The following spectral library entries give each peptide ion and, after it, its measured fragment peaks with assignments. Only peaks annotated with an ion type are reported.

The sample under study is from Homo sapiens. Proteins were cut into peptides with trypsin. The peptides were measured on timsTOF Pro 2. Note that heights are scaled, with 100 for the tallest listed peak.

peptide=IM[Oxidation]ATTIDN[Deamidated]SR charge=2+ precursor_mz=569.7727
peak(261.131, 4) [b2] | peak(262.151, 12) [y2] | peak(332.162, 6) [b3] | peak(377.177, 9) [y3] | peak(433.209, 3) [b4] | peak(513.227, 6) [y9^2] | peak(516.247, 6) [b5-H2O] | peak(537.777, 9) [parent-CH4SO^2] | peak(605.282, 12) [y5] | peak(706.336, 24) [y6] |
peak(789.377, 5) [y7-H2O] | peak(807.378, 38) [y7] | peak(860.413, 5) [y8-H2O] | peak(878.421, 100) [y8] | peak(1007.462, 6) [y9-H2O] | peak(1025.462, 17) [y9] | peak(1138.541, 27) [parent]
Estimated confidence: 0.99